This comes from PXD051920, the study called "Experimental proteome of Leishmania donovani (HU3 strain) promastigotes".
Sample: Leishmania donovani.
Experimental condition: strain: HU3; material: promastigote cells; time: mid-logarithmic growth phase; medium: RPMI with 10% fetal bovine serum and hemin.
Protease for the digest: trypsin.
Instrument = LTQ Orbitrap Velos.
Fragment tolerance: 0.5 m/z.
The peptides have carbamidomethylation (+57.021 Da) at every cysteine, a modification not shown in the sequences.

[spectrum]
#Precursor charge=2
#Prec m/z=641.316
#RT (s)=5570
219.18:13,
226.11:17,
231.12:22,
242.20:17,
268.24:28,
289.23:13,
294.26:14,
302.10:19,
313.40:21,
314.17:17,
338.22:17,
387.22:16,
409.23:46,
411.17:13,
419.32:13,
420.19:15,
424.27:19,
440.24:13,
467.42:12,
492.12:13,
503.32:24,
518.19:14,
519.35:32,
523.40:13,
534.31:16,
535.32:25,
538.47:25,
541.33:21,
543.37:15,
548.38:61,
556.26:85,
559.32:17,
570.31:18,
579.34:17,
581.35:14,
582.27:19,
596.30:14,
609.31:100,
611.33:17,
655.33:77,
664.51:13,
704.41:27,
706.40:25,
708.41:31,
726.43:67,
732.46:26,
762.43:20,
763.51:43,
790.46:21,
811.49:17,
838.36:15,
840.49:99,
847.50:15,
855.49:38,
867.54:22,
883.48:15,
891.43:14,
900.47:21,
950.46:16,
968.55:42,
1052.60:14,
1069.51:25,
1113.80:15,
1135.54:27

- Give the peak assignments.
  409.23 is y3 | 655.33 is y5 | 840.49 is y7 | 968.55 is y8 | 541.33 is y9(2+) | 314.17 is b3 | 1135.54 is b10 | 950.46 is y8-H2O | 424.27 is b4-H2O | 609.31 is b6-H2O | 708.41 is b7-H2O | 855.49 is b8-H2O | 556.26 is y4 or b5 | 726.43 is y6 or b7

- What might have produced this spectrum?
  EALQNAVM(ox)FDK [confident]

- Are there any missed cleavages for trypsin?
  Zero missed sites.

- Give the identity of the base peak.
  Peak at m/z 609.31, assigned b6-H2O: the first 6 residues (EALQNA), charge 1+ after loss of water.

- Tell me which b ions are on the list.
  b3 and b10.

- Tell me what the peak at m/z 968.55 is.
  At m/z 968.55 the ion is y8, which denotes the last 8 residues (QNAVMFDK), charge 1+.